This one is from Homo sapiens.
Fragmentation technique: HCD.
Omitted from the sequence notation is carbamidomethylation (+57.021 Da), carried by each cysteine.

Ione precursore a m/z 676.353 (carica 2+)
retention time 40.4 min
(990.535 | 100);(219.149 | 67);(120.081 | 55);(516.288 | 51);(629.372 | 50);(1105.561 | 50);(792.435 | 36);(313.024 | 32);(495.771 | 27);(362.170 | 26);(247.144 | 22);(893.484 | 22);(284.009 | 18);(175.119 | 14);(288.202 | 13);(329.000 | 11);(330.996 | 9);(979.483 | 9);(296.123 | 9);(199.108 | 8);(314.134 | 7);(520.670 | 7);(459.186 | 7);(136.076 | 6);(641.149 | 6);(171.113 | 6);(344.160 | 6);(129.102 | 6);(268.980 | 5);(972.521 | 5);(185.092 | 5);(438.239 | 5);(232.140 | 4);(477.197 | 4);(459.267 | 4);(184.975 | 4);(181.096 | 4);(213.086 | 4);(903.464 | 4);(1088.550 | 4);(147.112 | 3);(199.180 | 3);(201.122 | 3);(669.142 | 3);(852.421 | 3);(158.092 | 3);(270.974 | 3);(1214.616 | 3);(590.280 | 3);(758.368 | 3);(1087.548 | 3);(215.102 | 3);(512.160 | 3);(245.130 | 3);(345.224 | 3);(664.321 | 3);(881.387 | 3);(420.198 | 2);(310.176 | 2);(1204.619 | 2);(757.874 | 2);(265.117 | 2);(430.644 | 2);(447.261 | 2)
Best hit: FVDPTYIGNIGR (0.99)
Calculated mass: 1350.6932 Da
Matched intensity: 77%
Bond coverage: 10 of 11
Organism: Homo sapiens
Observed mass: 1350.691 Da
Peak annotations:
120.08  imm. F
136.08  imm. Y
158.09  y1-NH3
171.11  internal-IG
175.12  y1
181.10  internal-PT-H2O
185.09  internal-DP-CO
199.11  internal-PT
213.09  internal-DP
215.10  internal-VD
219.15  a2
232.14  y2
247.14  b2
265.12  internal-TY
296.12  internal-DPT-H2O
314.13  internal-DPT
344.16  b3-H2O
345.22  y3
362.17  b3
438.24  y8-H2O 2+
459.27  y4
477.20  internal-DPTY
495.77  y9 2+
516.29  y5
629.37  y6
792.44  y7
893.48  y8
972.52  y9-H2O
990.54  y9
1087.55  y10-H2O
1105.56  y10